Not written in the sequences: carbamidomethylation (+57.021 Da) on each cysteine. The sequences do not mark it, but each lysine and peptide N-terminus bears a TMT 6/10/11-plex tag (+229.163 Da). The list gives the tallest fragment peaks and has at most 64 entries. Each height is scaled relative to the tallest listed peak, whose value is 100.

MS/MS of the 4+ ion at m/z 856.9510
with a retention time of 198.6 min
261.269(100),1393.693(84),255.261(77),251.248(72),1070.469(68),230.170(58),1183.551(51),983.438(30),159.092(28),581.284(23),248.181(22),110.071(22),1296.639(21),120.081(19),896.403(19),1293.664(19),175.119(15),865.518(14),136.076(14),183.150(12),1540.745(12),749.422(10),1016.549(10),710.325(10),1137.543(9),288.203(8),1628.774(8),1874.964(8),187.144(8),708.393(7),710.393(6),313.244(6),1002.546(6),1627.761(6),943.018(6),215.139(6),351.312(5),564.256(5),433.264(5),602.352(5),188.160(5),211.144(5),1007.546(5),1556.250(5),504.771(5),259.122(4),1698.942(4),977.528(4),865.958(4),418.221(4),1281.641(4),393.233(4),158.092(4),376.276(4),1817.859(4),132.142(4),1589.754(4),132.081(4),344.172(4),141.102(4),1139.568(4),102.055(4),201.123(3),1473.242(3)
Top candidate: YKDSPEDKFSFPLLSSWEYGWR (99%)
Molecular formula: C154[13C]12H237N32[15N]3O43; Backbone bonds with an ion: 14 of 21; Source protein: Sperm microtubule inner protein 1 C-terminal domain-containing protein (MGAL_10B024071, A0A8B6G6D6); Location: 133-154; Taxon: Mytilus galloprovincialis; Order not shown by the fragments: K2-D3, S4-D7, K8-S10, G20-W21
Assignments:
102.06	imm. E
120.08	imm. F
136.08	imm. Y
158.09	y1-NH3
159.09	imm. W
175.12	y1
183.15	internal PL-CO
201.12	internal LS
211.14	internal PL
230.17	intact tag
344.17	y2-NH3
393.23	b1
418.22	y3
433.26	b3^2
564.26	y4-NH3
581.28	y4
710.33	y5
710.39	b12^3
865.52	b3
896.40	y6
943.02	b10^2
983.44	y7
1007.55	b11-H2O^2
1016.55	b11^2
1070.47	y8
1183.55	y9
1293.66	b7
1296.64	y10
1393.69	y11
1540.75	y12

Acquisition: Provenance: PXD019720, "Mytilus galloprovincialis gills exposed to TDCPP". The sample material stems from Mytilus galloprovincialis. The digesting enzyme was trypsin. Source instrument: LTQ Orbitrap Elite.